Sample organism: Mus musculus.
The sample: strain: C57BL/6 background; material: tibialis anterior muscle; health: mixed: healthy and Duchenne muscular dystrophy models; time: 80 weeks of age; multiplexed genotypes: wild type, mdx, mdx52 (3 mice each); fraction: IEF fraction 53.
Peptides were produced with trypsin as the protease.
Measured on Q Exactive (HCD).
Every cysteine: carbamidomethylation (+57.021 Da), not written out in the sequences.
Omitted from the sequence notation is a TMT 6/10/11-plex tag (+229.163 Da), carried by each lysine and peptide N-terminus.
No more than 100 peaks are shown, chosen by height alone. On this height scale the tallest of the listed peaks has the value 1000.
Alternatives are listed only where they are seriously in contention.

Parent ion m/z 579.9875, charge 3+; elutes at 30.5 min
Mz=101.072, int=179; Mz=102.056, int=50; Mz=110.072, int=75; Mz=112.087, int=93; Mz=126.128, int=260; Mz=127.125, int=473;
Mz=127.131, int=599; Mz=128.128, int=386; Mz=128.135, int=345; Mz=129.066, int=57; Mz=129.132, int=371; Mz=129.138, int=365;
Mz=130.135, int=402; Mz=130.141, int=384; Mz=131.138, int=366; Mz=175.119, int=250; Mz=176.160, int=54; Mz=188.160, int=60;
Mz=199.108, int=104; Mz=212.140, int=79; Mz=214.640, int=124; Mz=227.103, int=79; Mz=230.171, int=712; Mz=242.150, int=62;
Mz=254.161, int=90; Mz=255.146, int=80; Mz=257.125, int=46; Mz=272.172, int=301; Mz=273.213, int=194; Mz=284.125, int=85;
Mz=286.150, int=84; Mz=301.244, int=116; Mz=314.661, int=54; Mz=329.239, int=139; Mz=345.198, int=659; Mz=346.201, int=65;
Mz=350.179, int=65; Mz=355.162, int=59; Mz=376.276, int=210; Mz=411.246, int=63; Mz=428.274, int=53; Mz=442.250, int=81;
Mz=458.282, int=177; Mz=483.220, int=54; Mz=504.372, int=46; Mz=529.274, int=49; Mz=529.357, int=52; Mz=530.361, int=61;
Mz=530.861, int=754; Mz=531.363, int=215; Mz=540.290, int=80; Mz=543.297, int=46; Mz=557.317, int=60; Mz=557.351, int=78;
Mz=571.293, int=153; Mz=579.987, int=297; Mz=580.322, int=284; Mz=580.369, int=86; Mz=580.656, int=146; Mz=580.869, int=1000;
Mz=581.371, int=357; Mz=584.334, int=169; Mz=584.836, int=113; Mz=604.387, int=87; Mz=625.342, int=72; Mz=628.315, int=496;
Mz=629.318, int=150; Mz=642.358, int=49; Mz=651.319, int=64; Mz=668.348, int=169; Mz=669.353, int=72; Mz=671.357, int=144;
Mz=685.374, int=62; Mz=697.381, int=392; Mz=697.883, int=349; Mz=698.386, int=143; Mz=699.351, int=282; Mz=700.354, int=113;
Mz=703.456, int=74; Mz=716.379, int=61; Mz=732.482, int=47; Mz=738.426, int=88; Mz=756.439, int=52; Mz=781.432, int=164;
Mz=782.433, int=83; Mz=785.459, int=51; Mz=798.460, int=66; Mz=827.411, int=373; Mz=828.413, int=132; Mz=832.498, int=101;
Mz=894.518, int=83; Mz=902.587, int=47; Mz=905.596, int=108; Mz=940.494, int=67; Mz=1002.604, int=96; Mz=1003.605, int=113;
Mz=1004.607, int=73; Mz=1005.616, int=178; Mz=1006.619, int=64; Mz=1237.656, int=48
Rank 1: DPEGAQILQERPR [0.99]
Monoisotopic mass: 1736.9372 Da; Precursor mass error: +2.0 ppm; Intensity explained: 69%; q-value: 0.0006; From protein: Ubiquinone biosynthesis protein COQ4 homolog, mitochondrial (Coq4, Q8BGB8); Taxon: Mus musculus; Order taken from the database: none
Assigned peaks:
m/z 175.119: y1+
m/z 272.172: y2+
m/z 428.274: y3+
m/z 214.640: y3++
m/z 557.317: y4+
m/z 685.374: y5+
m/z 798.460: y6+
m/z 584.334: y10++
m/z 697.381: y12++
m/z 345.198: b1+
m/z 442.250: b2+
m/z 571.293: b3+
m/z 628.315: b4+
m/z 699.351: b5+
m/z 827.411: b6+
m/z 940.494: b7+
m/z 254.161: y2-H2O+
m/z 255.146: y2-NH3+
m/z 411.246: y3-NH3+
m/z 540.290: y4-NH3+
m/z 668.348: y5-NH3+
m/z 781.432: y6-NH3+
m/z 894.518: y7-NH3+
m/z 543.297: a3+
m/z 671.357: a5+
m/z 579.987: precursor+++
m/z 129.066: internal GA
m/z 199.108: internal PE-CO
m/z 227.103: internal PE
m/z 242.150: internal QI
m/z 257.125: internal GAQ
m/z 284.125: internal PEG
m/z 286.150: internal ER
m/z 355.162: internal PEGA
m/z 483.220: internal PEGAQ
m/z 101.072: imm. Q
m/z 102.056: imm. E
m/z 112.087: imm. R-NH3
m/z 230.171: intact tag
m/z 126.128: reporter
m/z 127.125: reporter
m/z 127.131: reporter
m/z 128.128: reporter
m/z 128.135: reporter
m/z 129.132: reporter
m/z 129.138: reporter
m/z 130.135: reporter
m/z 130.141: reporter
m/z 131.138: reporter
m/z 346.201: b1+ 13C
m/z 580.322: precursor+++ 13C
m/z 580.656: precursor+++ 13C2
m/z 584.836: y10++ 13C
m/z 629.318: b4+ 13C
m/z 669.353: y5-NH3+ 13C
m/z 697.883: y12++ 13C
m/z 698.386: y12++ 13C2
m/z 700.354: b5+ 13C
m/z 782.433: y6-NH3+ 13C
m/z 828.413: b6+ 13C